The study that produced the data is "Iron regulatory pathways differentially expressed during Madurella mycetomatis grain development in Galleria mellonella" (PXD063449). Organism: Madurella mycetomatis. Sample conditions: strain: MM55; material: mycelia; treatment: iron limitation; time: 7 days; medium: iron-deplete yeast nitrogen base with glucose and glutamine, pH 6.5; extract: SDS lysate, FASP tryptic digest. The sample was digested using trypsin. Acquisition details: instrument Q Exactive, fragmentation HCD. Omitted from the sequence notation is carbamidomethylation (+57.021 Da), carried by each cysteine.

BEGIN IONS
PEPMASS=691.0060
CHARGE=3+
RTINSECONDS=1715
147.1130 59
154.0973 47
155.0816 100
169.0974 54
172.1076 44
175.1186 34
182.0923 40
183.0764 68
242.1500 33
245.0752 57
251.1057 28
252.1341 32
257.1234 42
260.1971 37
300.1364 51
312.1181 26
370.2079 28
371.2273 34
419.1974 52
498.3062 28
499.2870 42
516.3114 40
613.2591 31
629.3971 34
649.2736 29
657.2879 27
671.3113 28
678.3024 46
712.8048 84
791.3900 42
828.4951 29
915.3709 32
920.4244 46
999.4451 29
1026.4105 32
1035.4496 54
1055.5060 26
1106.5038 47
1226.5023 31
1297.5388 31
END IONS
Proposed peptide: QAEDEANREAEAQIQQIK
How sure: probable
Elemental formula: C84H139N27O34
Matched intensity: 53%
Cleavages seen: 5 of 17
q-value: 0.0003
Protein: V-type proton ATPase subunit G (MMYC01_203890, A0A175WCQ5)
Protein positions: 91-108
Peak labels: y1 (147.1130), y2 (260.1971), y4 (516.3114), y5 (629.3971), y7 (828.4951), y3-NH3 (371.2273), y4-H2O (498.3062), y4-NH3 (499.2870), b2-H2O (182.0923), b2-NH3 (183.0764), b3-NH3 (312.1181), b9-NH3 (1026.4105), b11-NH3 (1226.5023), b11-H2O^2 (613.2591), b12-NH3 (1297.5388), b12-NH3^2 (649.2736), b13-H2O^2 (712.8048), a2 (172.1076), internal-QI (242.1500), internal-ED (245.0752), internal-QQ (257.1234), internal-QIQ (370.2079)